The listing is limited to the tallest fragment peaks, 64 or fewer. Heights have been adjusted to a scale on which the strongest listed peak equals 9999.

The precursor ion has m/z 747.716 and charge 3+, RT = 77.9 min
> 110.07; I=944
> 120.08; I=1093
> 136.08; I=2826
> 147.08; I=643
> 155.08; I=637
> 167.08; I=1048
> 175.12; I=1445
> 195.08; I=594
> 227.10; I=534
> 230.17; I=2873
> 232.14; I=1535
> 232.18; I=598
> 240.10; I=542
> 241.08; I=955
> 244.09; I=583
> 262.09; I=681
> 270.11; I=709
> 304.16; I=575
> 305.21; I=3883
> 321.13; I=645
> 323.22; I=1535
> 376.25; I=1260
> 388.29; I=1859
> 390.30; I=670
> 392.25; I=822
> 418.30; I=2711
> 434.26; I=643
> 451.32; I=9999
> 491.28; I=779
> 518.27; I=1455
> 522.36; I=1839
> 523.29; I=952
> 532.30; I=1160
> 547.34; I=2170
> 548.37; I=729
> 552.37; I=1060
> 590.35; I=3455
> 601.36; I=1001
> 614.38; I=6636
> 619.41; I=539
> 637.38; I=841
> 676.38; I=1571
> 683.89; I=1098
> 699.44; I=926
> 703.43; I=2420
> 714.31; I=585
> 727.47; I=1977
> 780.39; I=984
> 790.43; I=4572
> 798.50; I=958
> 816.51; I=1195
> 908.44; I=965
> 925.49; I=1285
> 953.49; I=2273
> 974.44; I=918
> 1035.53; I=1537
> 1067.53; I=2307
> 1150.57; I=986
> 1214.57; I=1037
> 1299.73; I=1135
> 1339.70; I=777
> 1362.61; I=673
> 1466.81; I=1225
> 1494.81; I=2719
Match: (+304.21)-LEENYNM(+15.99)NDALYK(+304.21)
Confidence: very high, 99%
Chemical formula: C86[13C]14H155N19[15N]4O32S | Precursor neutral mass: 2240.126 Da | Residues the ladder does not order: N8-D9
Assigned peaks:
ion	m/z
y1	451.32
y2	614.38
b4	790.43
cleaved tag	305.21
immonium Y	136.08
b1	418.30
b6	1067.53
b5	953.49
b2	547.34
y3	727.47
b3	676.38
a5	925.49
b7	1214.57
b7-CH4SO	1150.57
y4	798.50
a1	390.30

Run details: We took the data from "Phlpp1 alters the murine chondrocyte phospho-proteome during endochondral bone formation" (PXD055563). The biological source of the sample is Mus musculus. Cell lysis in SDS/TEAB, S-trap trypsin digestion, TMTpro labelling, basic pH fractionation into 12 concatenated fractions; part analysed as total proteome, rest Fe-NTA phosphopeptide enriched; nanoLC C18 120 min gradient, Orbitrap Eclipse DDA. Proteolysis: trypsin.